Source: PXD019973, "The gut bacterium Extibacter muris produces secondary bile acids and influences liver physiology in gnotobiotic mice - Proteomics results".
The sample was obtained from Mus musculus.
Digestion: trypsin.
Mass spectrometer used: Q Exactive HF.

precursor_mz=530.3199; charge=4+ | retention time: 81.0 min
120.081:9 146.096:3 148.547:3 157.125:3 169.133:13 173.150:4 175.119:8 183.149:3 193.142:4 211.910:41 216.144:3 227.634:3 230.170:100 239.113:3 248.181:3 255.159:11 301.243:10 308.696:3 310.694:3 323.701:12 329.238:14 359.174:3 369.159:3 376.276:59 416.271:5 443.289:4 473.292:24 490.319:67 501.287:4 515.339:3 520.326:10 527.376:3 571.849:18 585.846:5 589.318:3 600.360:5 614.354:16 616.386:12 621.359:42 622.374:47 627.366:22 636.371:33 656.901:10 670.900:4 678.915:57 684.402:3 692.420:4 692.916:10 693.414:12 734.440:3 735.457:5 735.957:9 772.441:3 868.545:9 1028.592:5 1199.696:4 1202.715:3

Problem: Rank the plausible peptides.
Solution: (+229.16)-VSVTIRPGMTLLMNK(+229.16)
Probability: 99%

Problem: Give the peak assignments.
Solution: whole tag 230.170 | y2 490.319 | y1 376.276 | y3 621.359 | b10 2+ 636.371 | y2-NH3 473.292 | b10-H2O 2+ 627.366 | b1 329.238 | b11 2+ iso1 693.414 | b4 616.386 | a1 301.243 | b8 2+ 520.326 | b11 2+ 692.916 | b6-NH3 868.545 | b9 2+ 585.846 | b2 416.271 | b6 2+ 443.289 | b3 515.339 | b11-NH3 2+ 684.402 | y4 734.440 | int(LMN) 359.174